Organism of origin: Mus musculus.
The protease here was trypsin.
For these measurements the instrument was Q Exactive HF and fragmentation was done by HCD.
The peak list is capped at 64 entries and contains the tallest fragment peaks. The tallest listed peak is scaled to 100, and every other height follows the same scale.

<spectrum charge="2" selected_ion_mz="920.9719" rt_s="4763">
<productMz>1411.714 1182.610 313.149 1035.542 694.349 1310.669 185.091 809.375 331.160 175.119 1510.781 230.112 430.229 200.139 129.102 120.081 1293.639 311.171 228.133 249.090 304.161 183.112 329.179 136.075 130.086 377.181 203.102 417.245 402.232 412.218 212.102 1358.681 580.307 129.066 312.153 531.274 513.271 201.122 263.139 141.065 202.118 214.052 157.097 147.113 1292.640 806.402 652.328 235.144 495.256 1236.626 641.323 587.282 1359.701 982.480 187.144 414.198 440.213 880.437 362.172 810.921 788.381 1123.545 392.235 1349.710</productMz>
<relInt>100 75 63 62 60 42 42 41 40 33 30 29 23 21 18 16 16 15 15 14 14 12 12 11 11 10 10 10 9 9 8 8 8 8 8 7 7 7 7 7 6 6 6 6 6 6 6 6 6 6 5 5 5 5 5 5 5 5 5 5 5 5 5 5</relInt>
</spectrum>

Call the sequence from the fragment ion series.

The precursor m/z of 920.9719 at charge 2+ translates to a neutral mass of 1839.929 Da.

Reading the y ions from the C-terminus, with water plus a proton (19.018) as the start:
y1 175.119: +156.101 = R
y2 304.161: +129.042 = E
y3 417.245: +113.084 = L/I
y4 580.307: +163.062 = Y
y5 694.349: +114.042 = N
y6 809.375: +115.026 = D
y8 1035.542: +226.167 = maybe L/I + L/I
y9 1182.610: +147.068 = F
y10 1310.669: +128.059 = Q
y11 1411.714: +101.045 = T
y12 1510.781: +99.067 = V
Subtracting the last y ion from MH+: 330.16 = a stretch that the mass alone does not identify

From the N-terminus, the b series, with one proton (1.007) as its origin:
b2 203.102: +202.095 = a gap that could be A + M, or T + T
b3 331.160: +128.058 = Q
b4 430.229: +99.069 = V
b5 531.274: +101.045 = T
b7 806.402: +275.128 = a gap that could be F + Q, or K + M(+15.99)

Partial sequence: <gap 202.095>QVTQF<gap 226.167>DNYLER. L stands for leucine or isoleucine, which have the same mass.

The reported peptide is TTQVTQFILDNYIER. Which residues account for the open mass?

Gap 202.095 -> TT (202.095)
Gap 226.167 -> IL (226.168)
Calculated mass 1839.937 Da; observed 1839.929 Da.

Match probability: 99%
Peak identities:
y11 1411.714
y9 1182.610
b3-H2O 313.149
y8 1035.542
y5 694.349
y10 1310.669
b2-H2O 185.091
y6 809.375
b3 331.160
y1 175.119
y12 1510.781
internal TQ 230.112
b4 430.229
internal QV-CO 200.139
immonium F 120.081
y10-NH3 1293.639
internal TQV-H2O 311.171
internal QV 228.133
y2 304.161
internal VT-H2O 183.112
internal TQV 329.179
immonium Y 136.075
internal TQF 377.181
b2 203.102
y3 417.245
a4 402.232
b4-H2O 412.218
internal TQ-H2O 212.102
y4 580.307
b5 531.274
internal VT 201.122
internal TQ-CO 202.118
b7 806.402
b6-H2O 641.323
y13-H2O++ 810.921